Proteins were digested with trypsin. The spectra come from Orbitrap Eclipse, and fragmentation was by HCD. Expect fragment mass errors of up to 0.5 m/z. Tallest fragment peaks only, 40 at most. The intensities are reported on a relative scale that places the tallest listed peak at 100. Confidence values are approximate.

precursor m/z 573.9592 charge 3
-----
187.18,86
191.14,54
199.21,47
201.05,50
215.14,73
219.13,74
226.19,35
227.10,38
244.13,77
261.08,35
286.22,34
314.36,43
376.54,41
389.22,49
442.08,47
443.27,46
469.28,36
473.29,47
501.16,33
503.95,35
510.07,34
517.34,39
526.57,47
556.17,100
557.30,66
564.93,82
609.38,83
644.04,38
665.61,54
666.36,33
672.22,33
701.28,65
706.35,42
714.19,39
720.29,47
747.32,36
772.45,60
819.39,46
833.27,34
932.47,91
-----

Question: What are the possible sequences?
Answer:
1. QLFMEAVEQSEALPK [0.99]

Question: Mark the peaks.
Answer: {"244.13": "y2", "557.30": "y5", "772.45": "y7", "501.16": "y9++", "666.36": "y12++", "389.22": "b3", "720.29": "b6", "819.39": "b7"}

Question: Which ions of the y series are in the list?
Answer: y2, y5, y7, y9 and y12.

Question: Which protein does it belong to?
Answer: Transport and Golgi organization 2 homolog (Tango2, P54797), residues 172 to 186.